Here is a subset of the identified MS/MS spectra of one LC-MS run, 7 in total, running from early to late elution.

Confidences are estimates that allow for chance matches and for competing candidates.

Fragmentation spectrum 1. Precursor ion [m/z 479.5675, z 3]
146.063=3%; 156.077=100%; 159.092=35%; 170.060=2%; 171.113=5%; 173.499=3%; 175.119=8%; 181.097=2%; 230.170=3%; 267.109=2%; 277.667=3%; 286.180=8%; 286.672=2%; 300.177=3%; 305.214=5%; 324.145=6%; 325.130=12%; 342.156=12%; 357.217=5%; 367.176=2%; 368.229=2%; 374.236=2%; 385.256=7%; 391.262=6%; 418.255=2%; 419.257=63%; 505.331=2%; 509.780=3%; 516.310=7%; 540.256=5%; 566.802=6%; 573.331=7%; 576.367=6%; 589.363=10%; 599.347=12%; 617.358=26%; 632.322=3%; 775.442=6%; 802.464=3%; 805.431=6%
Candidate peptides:
* (ac)-MMNGRPGHEPLR	0.90
Interpreted peaks:
- a1, 146.063
- y1, 175.119
- y3-NH3, 368.229
- y3, 385.256
- y9++, 509.780
- y10++, 566.802
- y11++, 632.322
- y7, 805.431

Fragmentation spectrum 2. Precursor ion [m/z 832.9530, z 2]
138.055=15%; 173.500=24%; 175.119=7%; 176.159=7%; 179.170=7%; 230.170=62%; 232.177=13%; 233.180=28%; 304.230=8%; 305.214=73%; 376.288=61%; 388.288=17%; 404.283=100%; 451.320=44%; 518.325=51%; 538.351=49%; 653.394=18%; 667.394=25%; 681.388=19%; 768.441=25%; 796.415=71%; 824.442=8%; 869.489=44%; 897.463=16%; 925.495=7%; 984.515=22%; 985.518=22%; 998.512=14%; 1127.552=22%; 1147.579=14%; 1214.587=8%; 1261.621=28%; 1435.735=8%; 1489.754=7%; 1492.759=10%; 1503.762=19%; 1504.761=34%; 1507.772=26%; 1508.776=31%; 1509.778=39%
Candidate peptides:
* (tmtpro)-VNYDTTESK(tmtpro)	0.99
Interpreted peaks:
- intact tag, 305.214
- a1, 376.288
- b1, 404.283
- y1, 451.320
- b2, 518.325
- y2, 538.351
- a3, 653.394
- y3, 667.394
- b3, 681.388
- y4, 768.441
- b4, 796.415
- prec-NH3++, 824.442
- y5, 869.489
- b5, 897.463
- y6, 984.515
- y6 isotope, 985.518
- b6, 998.512
- b7, 1127.552
- y7, 1147.579
- b8, 1214.587
- y8, 1261.621

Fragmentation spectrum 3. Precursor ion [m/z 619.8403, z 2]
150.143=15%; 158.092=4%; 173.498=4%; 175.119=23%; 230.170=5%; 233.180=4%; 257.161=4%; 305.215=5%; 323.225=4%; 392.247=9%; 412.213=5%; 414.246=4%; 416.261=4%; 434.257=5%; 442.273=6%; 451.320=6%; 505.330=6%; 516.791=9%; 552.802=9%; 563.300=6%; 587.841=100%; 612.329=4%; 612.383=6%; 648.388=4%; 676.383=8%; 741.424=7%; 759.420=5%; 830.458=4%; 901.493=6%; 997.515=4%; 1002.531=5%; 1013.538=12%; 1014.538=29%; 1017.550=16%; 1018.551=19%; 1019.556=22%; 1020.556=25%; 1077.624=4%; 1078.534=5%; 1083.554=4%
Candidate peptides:
* (tmtpro)-EELM(ox)AAVR	0.90
Interpreted peaks:
- y1-NH3, 158.092
- y1, 175.119
- y2-NH3, 257.161
- intact tag, 305.215
- y4, 416.261
- b1, 434.257
- b2, 563.300
- prec-CH4SO++, 587.841
- y6-CH4SO, 612.383
- a3, 648.388
- b3, 676.383
- y7-CH4SO, 741.424
- b4-CH4SO, 759.420
- b5-CH4SO, 830.458
- b6-CH4SO, 901.493

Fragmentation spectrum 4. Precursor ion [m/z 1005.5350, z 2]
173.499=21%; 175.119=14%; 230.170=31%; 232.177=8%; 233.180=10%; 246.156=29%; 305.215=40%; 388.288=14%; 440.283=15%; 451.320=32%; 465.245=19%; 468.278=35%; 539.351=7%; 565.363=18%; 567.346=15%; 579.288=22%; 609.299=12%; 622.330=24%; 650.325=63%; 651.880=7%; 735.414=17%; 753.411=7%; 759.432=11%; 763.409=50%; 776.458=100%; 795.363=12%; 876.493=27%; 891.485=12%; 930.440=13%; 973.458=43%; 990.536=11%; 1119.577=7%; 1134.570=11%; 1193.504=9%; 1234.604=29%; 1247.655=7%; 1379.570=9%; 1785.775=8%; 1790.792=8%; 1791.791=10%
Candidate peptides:
* (tmtpro)-C(cam)NAIINEDPNNK(tmtpro)	0.99
Interpreted peaks:
- intact tag, 305.215
- y1, 451.320
- b1, 465.245
- y2, 565.363
- b2, 579.288
- a3, 622.330
- b3, 650.325
- a4, 735.414
- y4-NH3, 759.432
- b4, 763.409
- y4, 776.458
- b5, 876.493
- y5, 891.485
- b6, 990.536
- b7, 1119.577
- y7, 1134.570
- b8, 1234.604
- y8, 1247.655

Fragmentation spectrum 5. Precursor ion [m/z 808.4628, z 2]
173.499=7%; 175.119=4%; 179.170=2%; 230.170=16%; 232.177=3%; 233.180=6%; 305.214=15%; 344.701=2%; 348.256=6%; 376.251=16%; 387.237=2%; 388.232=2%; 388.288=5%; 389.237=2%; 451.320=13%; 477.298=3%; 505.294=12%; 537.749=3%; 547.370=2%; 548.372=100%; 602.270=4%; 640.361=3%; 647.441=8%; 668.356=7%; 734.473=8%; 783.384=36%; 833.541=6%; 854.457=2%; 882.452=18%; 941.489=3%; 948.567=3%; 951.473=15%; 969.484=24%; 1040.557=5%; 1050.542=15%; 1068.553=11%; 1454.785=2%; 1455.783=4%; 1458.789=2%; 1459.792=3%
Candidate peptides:
* (tmtpro)-AEYDVSVPK(tmtpro)	0.99
Interpreted peaks:
- intact tag, 305.214
- a1, 348.256
- b1, 376.251
- y1, 451.320
- a2, 477.298
- b2, 505.294
- y2, 548.372
- a3, 640.361
- y3, 647.441
- b3, 668.356
- y4, 734.473
- b4, 783.384
- y5, 833.541
- a5, 854.457
- b5, 882.452
- a6, 941.489
- y6, 948.567
- b6-H2O, 951.473
- b6, 969.484
- a7, 1040.557
- b7-H2O, 1050.542
- b7, 1068.553

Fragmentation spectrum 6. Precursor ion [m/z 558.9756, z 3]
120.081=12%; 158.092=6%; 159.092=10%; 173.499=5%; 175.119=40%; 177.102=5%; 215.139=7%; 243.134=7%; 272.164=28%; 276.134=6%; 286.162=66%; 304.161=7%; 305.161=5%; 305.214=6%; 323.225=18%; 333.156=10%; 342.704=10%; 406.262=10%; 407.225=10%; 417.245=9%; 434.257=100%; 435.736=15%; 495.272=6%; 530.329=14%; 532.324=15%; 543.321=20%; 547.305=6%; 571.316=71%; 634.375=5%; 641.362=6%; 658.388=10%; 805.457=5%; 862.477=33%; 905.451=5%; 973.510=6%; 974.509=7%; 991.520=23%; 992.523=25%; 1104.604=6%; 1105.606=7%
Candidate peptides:
* (tmtpro)-EHLEGFQLLER	0.99
Interpreted peaks:
- Imm-F, 120.081
- y1-NH3, 158.092
- y1, 175.119
- internal LE-CO, 215.139
- internal LE, 243.134
- internal FQ, 276.134
- b2++, 286.162
- y2, 304.161
- intact tag, 305.214
- internal GFQ, 333.156
- b3++, 342.704
- a1, 406.262
- b4++, 407.225
- y3, 417.245
- b1, 434.257
- b5++, 435.736
- y4, 530.329
- a2, 543.321
- b2, 571.316
- y5-NH3, 641.362
- y5, 658.388
- y6, 805.457
- y7, 862.477
- y8-H2O, 973.510
- y8-H2O isotope, 974.509
- y8, 991.520
- y8 isotope, 992.523
- y9, 1104.604
- y9 isotope, 1105.606

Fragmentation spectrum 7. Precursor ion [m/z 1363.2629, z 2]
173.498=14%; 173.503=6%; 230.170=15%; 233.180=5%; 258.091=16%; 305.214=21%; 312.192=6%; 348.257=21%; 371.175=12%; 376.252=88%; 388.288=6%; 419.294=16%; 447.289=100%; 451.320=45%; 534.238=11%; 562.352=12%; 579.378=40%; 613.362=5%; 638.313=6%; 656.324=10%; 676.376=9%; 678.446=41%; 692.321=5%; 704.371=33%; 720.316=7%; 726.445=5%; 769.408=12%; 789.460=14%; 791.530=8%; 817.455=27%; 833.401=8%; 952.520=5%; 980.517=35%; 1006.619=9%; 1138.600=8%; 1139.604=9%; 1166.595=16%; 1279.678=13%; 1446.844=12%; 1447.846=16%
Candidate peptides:
* (tmtpro)-AAPC(cam)IYWLPLTESQIVQK(tmtpro)	0.99
Interpreted peaks:
- internal PC(cam), 258.091
- intact tag, 305.214
- internal PLT, 312.192
- a1, 348.257
- internal PC(cam)I, 371.175
- b1, 376.252
- a2, 419.294
- b2, 447.289
- y1, 451.320
- internal PC(cam)IY, 534.238
- y2-NH3, 562.352
- y2, 579.378
- internal PLTESQ, 656.324
- a4, 676.376
- y3, 678.446
- b4, 704.371
- internal PC(cam)IYW, 720.316
- a5, 789.460
- y4, 791.530
- b5, 817.455
- internal PC(cam)IYWL, 833.401
- a6, 952.520
- b6, 980.517
- y6, 1006.619
- a7, 1138.600
- a7 isotope, 1139.604
- b7, 1166.595
- b8, 1279.678
- y10, 1446.844
- y10 isotope, 1447.846

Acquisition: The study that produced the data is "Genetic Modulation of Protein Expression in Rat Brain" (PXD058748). Sample: Rattus norvegicus. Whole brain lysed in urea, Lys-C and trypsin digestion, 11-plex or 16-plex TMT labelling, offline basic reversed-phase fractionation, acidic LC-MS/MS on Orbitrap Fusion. Sample conditions: material: whole brain. Proteolytic enzyme: trypsin. The spectra come from Orbitrap Fusion, and fragmentation was by HCD.